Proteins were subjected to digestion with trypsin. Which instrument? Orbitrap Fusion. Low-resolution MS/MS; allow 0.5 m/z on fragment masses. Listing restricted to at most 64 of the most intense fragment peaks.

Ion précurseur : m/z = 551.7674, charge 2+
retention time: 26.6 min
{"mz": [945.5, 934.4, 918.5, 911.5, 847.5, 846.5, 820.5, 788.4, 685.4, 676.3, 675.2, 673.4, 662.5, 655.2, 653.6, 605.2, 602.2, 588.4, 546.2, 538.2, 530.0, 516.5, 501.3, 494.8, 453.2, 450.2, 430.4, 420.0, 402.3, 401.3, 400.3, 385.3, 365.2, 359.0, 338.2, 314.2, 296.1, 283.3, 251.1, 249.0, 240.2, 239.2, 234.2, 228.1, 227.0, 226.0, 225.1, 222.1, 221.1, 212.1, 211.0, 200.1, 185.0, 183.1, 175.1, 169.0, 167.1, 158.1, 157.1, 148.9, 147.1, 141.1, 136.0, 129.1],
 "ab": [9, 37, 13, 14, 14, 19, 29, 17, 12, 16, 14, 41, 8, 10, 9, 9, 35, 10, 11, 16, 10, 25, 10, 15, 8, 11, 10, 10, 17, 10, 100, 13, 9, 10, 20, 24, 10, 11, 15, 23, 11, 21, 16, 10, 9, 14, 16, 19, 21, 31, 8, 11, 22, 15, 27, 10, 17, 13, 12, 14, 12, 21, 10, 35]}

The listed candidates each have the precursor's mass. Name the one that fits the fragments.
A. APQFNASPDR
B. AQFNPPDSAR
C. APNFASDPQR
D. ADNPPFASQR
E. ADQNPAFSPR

APNFASDPQR (C). b and y ions with a match: 4 for A, 4 for B, 12 for C, 4 for D and 4 for E.

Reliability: confident, 99%
Peak identities: 400.3 [y3], 673.4 [y6], 934.4 [y8], 602.2 [y5], 820.5 [y7], 175.1 [y1], 516.5 [y9²⁺], 141.1 [a2], 158.1 [y1-NH3], 157.1 [y1-H2O], 283.3 [b3], 401.3 [y3 iso1], 588.4 [b6], 430.4 [b4], 501.3 [b5], 169.0 [b2]